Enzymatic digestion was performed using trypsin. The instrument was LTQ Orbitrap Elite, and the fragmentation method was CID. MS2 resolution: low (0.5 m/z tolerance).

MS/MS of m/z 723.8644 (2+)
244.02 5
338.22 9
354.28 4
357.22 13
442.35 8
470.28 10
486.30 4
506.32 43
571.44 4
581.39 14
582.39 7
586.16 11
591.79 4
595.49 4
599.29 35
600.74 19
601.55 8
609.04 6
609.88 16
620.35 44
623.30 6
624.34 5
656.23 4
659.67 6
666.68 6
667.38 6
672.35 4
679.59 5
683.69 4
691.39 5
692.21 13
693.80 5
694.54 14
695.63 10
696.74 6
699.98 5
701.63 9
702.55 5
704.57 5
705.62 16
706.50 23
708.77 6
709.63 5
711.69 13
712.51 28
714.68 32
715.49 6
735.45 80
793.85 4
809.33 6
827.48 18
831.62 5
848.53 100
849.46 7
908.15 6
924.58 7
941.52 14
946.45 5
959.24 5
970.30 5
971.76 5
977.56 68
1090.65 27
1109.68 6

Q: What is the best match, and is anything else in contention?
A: {"LDQLEIDNPAYR": "confident"}

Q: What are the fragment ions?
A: y2 at 338.22 | b3 at 357.22 | a4 at 442.35 | b4 at 470.28 | y4 at 506.32 | a5 at 571.44 | b5-18 at 581.39 | b5 at 599.29 | y10(2+) at 609.88 | y5 at 620.35 | y11(2+) at 667.38 | b6-18 at 694.54 | b6 at 712.51 | prec-18(2+) at 714.68 | y6 at 735.45 | b7 at 827.48 | y7 at 848.53 | y7+i at 849.46 | b8-17 at 924.58 | b8 at 941.52 | y8 at 977.56 | y9 at 1090.65 | b10 at 1109.68

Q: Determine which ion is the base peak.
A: Peak at m/z 848.53, assigned y7: the last 7 residues (IDNPAYR), charge 1+.

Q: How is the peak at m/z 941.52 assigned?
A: m/z 941.52: b8, the first 8 residues (LDQLEIDN), charge 1+.

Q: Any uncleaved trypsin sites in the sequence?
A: No site was missed.

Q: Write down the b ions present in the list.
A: b3, b4, b5, b6, b7, b8 and b10.